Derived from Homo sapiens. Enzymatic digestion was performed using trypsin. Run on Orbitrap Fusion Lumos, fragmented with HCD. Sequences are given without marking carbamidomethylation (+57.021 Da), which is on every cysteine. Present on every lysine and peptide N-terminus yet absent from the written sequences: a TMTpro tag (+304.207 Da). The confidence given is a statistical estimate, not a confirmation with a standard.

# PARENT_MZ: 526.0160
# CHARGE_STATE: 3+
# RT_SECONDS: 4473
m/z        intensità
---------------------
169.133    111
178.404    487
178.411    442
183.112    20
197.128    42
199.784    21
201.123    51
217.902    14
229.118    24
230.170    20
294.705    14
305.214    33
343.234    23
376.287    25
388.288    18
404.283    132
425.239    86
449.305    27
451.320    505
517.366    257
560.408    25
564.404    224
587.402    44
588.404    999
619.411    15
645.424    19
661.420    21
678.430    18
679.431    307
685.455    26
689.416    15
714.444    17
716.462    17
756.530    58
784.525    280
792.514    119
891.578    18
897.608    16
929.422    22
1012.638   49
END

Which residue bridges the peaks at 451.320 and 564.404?
The step is 113.084; leucine or isoleucine (L/I) has residue mass 113.084 and matches it.

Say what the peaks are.
y1 at 451.320 | y2 at 564.404 | y3 at 679.431 | y4 at 792.514 | y5 at 891.578 | b1 at 404.283 | b2 at 517.366 | b3 at 588.404 | b4 at 685.455 | b5 at 784.525 | b6 at 897.608 | b7 at 1012.638 | y3-H2O at 661.420 | a1 at 376.287 | a3 at 560.408 | a5 at 756.530 | int. PV-CO at 169.133 | int. PV at 197.128 | int. ID-CO at 201.123 | int. ID at 229.118 | int. PVID at 425.239 | cleaved tag at 305.214

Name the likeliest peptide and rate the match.
VLAPVIDLK (prob. 99%)

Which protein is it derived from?
Splicing factor 45 (RBM17, Q96I25), residues 50 to 58.

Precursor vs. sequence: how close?
Since the calculated m/z is 526.0158, the error works out to +0.3 ppm.